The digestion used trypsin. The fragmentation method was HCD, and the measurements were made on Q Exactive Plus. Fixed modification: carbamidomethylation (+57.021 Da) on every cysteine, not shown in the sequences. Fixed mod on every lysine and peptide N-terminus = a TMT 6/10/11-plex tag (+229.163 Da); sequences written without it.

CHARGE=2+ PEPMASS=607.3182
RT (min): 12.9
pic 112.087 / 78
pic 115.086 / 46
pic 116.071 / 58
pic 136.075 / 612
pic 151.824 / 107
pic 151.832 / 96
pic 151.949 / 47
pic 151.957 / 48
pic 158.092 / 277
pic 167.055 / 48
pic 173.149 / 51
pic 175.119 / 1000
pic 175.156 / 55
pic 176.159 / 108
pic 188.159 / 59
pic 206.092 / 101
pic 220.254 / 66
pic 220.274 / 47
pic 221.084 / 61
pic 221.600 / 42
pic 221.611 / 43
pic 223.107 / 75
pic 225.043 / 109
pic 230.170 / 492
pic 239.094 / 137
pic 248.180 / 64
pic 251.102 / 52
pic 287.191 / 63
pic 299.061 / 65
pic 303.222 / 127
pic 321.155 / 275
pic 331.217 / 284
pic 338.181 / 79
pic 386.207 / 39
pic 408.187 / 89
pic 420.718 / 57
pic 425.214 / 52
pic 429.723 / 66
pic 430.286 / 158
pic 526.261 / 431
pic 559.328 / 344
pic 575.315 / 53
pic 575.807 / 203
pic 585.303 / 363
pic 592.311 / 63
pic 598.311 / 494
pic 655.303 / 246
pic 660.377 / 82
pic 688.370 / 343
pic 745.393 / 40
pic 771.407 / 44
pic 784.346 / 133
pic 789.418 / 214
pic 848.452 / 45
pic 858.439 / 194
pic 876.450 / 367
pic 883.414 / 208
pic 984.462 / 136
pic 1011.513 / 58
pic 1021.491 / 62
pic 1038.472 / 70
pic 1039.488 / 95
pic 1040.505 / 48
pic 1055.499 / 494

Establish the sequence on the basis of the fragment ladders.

The neutral mass calculated from the precursor m/z 607.3182 and charge 2+ is 1212.622 Da.

We read the y series from the C-terminus, starting from water plus a proton (19.018):
y1 175.119: +156.101 = R
y2 338.181: +163.062 = Y
y3 425.214: +87.033 = S
y4 526.261: +101.047 = T
y5 655.303: +129.042 = E
y6 784.346: +129.043 = E
y7 883.414: +99.068 = V
Going from the last y ion to the whole peptide (MH+): 330.22 = T with the terminal +229.16

b series from the N-terminal end, starting value H+ (1.007):
b1 331.217: +330.210 = T with the terminal +229.16
b2 430.286: +99.069 = V
b3 559.328: +129.042 = E
b4 688.370: +129.042 = E
b5 789.418: +101.048 = T
b6 876.450: +87.032 = S
Last b ion to MH+ minus water: 319.17 = a mass that would fit R + Y

Peptide match TVEETSYR; calc. mass 1212.619 Da.

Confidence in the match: secure, 99%
Fragment ions: 112.087 (Imm-R-NH3), 136.075 (Imm-Y), 158.092 (y1-NH3), 175.119 (y1), 223.107 (int SY-CO), 230.170 (cleaved tag), 251.102 (int SY), 303.222 (a1), 321.155 (y2-NH3), 331.217 (b1), 338.181 (y2), 408.187 (y3-NH3), 425.214 (y3), 430.286 (b2), 526.261 (y4), 559.328 (b3), 598.311 (precursor-H2O 2+), 655.303 (y5), 660.377 (a4), 688.370 (b4), 771.407 (b5-H2O), 784.346 (y6), 789.418 (b5), 848.452 (a6), 858.439 (b6-H2O), 876.450 (b6), 883.414 (y7)